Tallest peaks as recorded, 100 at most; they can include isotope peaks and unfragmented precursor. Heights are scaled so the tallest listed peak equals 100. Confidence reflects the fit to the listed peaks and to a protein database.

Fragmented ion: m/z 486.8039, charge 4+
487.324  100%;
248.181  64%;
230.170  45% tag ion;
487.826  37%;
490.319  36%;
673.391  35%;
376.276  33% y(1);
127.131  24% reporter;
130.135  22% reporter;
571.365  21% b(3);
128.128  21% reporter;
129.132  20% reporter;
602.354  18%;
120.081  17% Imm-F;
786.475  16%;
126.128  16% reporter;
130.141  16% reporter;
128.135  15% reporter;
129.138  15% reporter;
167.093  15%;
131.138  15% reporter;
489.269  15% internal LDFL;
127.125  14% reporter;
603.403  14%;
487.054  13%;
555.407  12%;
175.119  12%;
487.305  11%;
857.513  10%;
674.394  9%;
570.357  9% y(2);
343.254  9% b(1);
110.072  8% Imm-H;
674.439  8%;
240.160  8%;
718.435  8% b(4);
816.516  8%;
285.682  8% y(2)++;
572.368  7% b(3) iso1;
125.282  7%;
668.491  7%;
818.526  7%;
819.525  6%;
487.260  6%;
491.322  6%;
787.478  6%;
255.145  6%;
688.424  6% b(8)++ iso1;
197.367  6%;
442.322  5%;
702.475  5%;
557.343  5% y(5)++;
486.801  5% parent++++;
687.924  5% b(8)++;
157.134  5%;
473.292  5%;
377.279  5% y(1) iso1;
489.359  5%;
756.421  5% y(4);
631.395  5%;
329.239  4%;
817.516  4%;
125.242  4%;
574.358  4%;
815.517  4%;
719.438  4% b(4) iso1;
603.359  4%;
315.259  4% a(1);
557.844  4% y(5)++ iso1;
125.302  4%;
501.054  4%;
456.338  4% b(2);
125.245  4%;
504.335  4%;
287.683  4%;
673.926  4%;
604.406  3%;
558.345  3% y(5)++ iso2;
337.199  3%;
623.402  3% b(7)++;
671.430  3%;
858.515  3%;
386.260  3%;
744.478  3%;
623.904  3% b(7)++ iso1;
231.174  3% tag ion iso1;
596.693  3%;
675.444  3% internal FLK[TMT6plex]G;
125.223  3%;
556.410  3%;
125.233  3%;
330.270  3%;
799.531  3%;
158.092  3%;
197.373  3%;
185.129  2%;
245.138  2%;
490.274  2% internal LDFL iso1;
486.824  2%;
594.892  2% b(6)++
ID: [TMT6plex]-LLDFLK[TMT6plex]GEH[Carbamidomethyl]K[TMT6plex], 0.90
Mods: a TMT 6/10/11-plex tag on the N-terminus, a TMT 6/10/11-plex tag on K6, carbamidomethylation on H9 and a TMT 6/10/11-plex tag on K10
Calculated mass: 1943.1813 Da
Protein: Glutathione S-transferase rho (LOC115535745, A0A8C5FGB4)
Protein positions: 35-44
Neutral mass: 1943.186 Da
Order not shown by the fragments: none

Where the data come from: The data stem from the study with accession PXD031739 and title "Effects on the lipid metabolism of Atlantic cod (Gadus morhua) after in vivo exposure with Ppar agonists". Biological source: Gadus morhua. Digest: trypsin. Acquisition details: instrument Q Exactive, fragmentation HCD.